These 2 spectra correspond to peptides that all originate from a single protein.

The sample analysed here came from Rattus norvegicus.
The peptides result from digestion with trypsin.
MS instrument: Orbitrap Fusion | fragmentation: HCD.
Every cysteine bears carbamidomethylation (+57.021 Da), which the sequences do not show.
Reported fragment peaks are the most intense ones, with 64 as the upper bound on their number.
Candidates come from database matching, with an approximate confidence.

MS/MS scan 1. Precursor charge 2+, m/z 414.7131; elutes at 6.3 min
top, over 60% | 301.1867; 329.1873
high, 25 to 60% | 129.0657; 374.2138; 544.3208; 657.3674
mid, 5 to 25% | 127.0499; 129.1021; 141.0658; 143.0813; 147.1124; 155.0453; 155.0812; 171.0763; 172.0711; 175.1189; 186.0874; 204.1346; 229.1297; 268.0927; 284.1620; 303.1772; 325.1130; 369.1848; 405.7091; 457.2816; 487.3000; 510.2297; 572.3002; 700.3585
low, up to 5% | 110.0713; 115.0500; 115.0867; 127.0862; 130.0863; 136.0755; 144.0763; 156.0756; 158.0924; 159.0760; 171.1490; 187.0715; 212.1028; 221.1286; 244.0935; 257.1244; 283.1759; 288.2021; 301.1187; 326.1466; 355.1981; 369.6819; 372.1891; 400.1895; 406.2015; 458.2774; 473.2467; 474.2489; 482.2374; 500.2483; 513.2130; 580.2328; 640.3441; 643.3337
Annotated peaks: y1 = 147.1124; y2 = 204.1346; y3 = 301.1867; y5 = 457.2816; y6 = 572.3002; y7 = 643.3337; y8 = 700.3585; b2 = 129.0657; b3 = 186.0874; b4 = 257.1244; y1-H2O = 129.1021; y1-NH3 = 130.0863; y3-H2O = 283.1759; y3-NH3 = 284.1620; b7-H2O = 510.2297; a3 = 158.0924; a4 = 229.1297; p-H2O++ = 405.7091; p-NH3++ = 406.2015; int(GAD) = 244.0935
Peptide matches:
  GAGADGVPGK (prob. 0.99)

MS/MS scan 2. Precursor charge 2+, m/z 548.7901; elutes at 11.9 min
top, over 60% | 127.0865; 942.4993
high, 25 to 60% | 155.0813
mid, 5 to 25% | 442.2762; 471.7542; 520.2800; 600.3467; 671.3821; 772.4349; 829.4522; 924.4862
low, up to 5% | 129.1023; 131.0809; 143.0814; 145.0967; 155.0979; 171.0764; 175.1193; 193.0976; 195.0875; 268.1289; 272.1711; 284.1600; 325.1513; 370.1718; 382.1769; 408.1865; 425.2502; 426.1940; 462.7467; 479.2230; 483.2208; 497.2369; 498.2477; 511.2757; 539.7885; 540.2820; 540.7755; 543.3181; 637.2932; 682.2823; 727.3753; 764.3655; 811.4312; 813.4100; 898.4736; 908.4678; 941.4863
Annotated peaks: y1 = 175.1193; y4 = 442.2762; y5 = 543.3181; y6 = 600.3467; y7 = 671.3821; y8 = 772.4349; y9 = 829.4522; y10 = 942.4993; y10++ = 471.7542; y11++ = 520.2800; b2 = 155.0813; b3 = 268.1289; b4 = 325.1513; b5 = 426.1940; b6 = 497.2369; y4-NH3 = 425.2502; y10-H2O = 924.4862; y10-H2O++ = 462.7467; y11-H2O++ = 511.2757; b5-H2O = 408.1865; b6-H2O = 479.2230; b8-H2O = 637.2932; a2 = 127.0865; p-H2O++ = 539.7885; p-NH3++ = 540.2820; int(P(+15.99)G-CO) = 143.0814; int(P(+15.99)G) = 171.0764
Peptide matches:
  GPP(+15.99)GTAGTPGLR (prob. 0.90)

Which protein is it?
Collagen alpha-1(III) chain (Col3a1, P13941).

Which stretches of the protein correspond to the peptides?
GPPGTAGTPGLR (683-694), GAGADGVPGK (747-756).

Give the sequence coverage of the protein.
22 of its 1463 residues (2%).